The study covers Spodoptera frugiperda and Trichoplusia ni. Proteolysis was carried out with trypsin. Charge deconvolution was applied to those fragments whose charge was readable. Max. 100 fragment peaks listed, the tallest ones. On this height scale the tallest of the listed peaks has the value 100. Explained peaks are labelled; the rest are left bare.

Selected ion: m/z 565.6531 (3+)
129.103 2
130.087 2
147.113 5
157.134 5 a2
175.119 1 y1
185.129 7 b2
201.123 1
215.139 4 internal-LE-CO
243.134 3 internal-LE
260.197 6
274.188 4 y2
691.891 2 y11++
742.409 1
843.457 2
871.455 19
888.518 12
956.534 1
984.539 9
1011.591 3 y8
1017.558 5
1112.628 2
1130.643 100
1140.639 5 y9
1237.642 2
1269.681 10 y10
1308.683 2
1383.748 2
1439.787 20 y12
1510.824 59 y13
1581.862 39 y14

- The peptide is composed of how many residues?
  Length: 15 residues.

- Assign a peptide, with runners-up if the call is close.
  IAAGLEEPLRLEEVR
Assignment confidence: confident

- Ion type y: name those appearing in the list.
  y1, y2, y8, y9, y10, y11, y12, y13 and y14.

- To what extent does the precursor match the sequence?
  Compared with the calculated m/z (565.6527), the error amounts to +0.7 ppm.

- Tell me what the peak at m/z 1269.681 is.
  m/z 1269.681 is due to y10, that is, the last 10 residues (EEPLRLEEVR), charge 1+.